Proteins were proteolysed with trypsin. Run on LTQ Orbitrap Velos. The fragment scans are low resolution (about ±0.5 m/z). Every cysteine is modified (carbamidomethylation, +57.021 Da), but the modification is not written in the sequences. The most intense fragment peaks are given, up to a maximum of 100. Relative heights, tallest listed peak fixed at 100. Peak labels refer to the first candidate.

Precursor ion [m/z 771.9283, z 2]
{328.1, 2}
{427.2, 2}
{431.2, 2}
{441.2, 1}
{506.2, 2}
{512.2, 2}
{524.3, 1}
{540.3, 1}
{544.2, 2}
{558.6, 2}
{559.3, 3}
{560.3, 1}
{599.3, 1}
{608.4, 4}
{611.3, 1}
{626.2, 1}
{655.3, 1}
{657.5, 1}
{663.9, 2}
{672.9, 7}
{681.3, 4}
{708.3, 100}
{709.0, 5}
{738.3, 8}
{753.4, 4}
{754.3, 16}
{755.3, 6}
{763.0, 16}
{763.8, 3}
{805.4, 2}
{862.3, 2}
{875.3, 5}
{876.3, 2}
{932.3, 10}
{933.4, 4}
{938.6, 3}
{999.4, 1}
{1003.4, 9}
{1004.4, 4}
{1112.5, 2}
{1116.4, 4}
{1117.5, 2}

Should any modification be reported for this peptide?
Yes, modified as follows: a heavy SILAC label on R14.

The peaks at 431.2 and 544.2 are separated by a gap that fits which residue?
The two peaks differ by 113.0; this matches leucine or isoleucine (L/I), residue mass 113.1.

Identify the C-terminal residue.
Arginine (R).

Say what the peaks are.
431.2 is y3, 544.2 is y4, 681.3 is y5, 738.3 is y6, 875.3 is y7, 932.3 is y8, 1003.4 is y9, 1116.4 is y10, 608.4 is y11++, 805.4 is b8, 999.4 is b10, 663.9 is y12-H2O++, 763.0 is precursor-H2O++, 876.3 is y7 13C, 933.4 is y8 13C, 1004.4 is y9 13C, 1117.5 is y10 13C

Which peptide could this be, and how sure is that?
VVEVLAGHGHLYSR(+6.02)
Match confidence: 99%